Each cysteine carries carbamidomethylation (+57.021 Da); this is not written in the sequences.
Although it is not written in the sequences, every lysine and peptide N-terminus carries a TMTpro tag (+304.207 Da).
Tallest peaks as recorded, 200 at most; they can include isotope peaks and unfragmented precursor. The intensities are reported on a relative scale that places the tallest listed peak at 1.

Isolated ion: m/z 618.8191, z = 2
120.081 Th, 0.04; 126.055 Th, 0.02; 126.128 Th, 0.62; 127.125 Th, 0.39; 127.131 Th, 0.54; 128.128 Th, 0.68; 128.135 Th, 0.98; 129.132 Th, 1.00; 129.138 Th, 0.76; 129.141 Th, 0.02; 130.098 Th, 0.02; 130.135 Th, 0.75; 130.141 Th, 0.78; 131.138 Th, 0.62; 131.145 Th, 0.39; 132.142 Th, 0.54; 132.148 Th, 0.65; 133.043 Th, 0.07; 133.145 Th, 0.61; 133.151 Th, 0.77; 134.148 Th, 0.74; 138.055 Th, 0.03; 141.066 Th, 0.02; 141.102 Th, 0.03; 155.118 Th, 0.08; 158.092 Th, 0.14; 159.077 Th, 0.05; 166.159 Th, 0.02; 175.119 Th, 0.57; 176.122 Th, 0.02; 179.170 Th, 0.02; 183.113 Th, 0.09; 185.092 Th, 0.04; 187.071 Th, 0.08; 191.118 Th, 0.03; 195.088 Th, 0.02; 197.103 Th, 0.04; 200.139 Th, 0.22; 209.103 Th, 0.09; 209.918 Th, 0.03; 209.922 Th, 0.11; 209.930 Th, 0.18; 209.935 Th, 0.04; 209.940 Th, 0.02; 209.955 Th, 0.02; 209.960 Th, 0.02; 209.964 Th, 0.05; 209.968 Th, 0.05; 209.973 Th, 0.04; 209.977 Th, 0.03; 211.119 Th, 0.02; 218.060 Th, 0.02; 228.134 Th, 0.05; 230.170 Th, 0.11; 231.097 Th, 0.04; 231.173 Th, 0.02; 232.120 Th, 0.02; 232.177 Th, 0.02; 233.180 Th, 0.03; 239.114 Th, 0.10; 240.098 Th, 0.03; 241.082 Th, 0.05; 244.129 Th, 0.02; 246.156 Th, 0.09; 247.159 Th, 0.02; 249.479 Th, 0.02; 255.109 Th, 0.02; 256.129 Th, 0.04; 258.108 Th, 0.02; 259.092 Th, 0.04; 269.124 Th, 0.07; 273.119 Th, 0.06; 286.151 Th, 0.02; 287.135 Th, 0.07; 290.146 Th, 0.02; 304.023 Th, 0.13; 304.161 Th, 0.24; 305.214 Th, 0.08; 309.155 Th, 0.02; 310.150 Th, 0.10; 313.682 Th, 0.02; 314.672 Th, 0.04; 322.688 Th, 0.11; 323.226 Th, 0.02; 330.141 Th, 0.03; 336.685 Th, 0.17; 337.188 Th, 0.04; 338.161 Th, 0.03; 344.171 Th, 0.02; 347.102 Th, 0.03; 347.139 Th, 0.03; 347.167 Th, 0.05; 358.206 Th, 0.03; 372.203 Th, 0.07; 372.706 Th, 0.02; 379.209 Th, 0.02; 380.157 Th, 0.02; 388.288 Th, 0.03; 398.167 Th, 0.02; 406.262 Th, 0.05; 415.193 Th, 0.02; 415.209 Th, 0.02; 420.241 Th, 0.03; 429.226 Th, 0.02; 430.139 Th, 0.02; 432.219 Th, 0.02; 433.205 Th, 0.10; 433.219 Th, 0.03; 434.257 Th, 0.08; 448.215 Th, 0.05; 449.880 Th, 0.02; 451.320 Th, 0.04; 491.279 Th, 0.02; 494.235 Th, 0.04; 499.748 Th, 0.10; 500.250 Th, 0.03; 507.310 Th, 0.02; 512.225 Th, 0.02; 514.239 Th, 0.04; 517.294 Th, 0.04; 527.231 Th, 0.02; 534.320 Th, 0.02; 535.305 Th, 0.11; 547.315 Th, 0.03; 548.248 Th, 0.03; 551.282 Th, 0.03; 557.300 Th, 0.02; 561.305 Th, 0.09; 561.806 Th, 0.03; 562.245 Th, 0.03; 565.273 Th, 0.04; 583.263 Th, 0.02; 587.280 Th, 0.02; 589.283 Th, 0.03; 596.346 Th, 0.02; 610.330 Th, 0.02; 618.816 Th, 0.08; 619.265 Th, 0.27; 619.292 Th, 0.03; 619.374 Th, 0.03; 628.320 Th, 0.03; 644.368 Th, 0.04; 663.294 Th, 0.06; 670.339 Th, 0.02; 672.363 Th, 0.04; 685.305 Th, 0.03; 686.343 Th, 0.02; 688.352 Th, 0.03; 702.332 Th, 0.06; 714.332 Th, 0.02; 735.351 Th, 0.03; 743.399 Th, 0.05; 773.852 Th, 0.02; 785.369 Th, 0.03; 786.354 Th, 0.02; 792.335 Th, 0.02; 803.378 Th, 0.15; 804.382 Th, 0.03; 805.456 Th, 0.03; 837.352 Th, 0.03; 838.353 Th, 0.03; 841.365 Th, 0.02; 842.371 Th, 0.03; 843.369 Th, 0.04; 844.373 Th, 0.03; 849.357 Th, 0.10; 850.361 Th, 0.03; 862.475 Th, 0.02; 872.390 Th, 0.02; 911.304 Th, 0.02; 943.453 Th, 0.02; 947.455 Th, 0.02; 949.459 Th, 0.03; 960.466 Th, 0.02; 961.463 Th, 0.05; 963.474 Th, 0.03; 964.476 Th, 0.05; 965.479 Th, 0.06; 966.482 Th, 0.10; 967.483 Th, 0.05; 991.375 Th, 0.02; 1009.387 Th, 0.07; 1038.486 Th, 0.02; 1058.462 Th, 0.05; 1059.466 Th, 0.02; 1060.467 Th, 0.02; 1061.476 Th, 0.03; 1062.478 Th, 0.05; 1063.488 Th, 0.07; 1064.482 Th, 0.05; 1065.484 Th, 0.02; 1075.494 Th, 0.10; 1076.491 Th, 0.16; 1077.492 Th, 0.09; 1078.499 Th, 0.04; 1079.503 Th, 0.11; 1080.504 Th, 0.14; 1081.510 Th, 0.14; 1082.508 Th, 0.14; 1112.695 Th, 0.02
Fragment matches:
290.146,y(2)
347.167,y(3)
494.235,y(4)
565.273,y(5)
702.332,y(6)
803.378,y(7)
434.257,b(1)
535.305,b(2)
672.363,b(3)
743.399,b(4)
372.203,b(4)^2
273.119,y(2)-NH3
330.141,y(3)-NH3
548.248,y(5)-NH3
685.305,y(6)-NH3
785.369,y(7)-H2O
786.354,y(7)-NH3
517.294,b(2)-H2O
406.262,a(1)
507.310,a(2)
644.368,a(3)
618.816,prec^2
120.081,F immonium
305.214,cleaved tag
126.128,reporter ion
127.125,reporter ion
127.131,reporter ion
128.128,reporter ion
128.135,reporter ion
129.132,reporter ion
129.138,reporter ion
129.141,reporter ion
130.135,reporter ion
130.141,reporter ion
131.138,reporter ion
131.145,reporter ion
132.142,reporter ion
132.148,reporter ion
133.145,reporter ion
133.151,reporter ion
134.148,reporter ion
372.706,b(4)^2+i
804.382,y(7)+i
First choice: ETHAFGRD (0.90)
Chemical formula: C47[13C]7H82N14[15N]2O17; Error: +1.4 ppm; Bonds covered: 6 of 7; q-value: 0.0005; Observed mass: 1235.624 Da; Residues whose order the peaks leave open: R7-D8

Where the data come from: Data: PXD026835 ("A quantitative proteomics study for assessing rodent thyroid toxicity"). The specimen is from Rattus norvegicus. Experimental condition: strain: Wistar (RjHan:WI), male; material: liver; fraction: 2. Protein cleavage by trypsin. These are HCD spectra acquired on Q Exactive HF.